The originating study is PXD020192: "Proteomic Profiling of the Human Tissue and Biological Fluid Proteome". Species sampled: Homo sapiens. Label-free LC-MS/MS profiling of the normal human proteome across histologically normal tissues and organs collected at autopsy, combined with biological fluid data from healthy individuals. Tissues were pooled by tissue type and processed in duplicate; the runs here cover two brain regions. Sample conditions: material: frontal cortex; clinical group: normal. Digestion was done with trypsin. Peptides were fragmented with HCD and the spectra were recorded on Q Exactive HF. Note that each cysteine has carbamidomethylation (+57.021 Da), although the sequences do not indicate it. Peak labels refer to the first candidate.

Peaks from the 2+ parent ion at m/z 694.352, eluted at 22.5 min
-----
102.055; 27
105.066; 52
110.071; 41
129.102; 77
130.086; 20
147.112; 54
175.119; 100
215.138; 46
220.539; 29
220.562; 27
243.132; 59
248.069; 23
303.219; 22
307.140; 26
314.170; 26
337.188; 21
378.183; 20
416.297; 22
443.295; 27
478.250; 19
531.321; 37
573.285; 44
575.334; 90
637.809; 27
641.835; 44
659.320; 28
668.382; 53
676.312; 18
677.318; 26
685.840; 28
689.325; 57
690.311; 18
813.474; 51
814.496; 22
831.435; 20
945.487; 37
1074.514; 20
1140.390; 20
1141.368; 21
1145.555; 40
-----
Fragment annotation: 175.119 is y1, 416.297 is y3, 531.321 is y4, 668.382 is y5, 831.435 is y6, 945.487 is y7, 1074.514 is y8, 1145.555 is y9, 573.285 is y9++, 637.809 is y10++, 243.132 is b2, 314.170 is b3, 215.138 is a2, 685.840 is prec-NH3++, 102.055 is E immonium, 110.071 is H immonium
Proposed sequence: LEAENYHDIKR
Reliability: firm
Formula: C60H94N18O20
Calculated monoisotopic mass: 1386.6892 Da
Matched intensity: 44%
Cleavages seen: 9 of 10
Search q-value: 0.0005
Observed mass: 1386.689 Da
Peptide ends: one end was not made by the enzyme
Order not fixed by the main ion series: I9-K10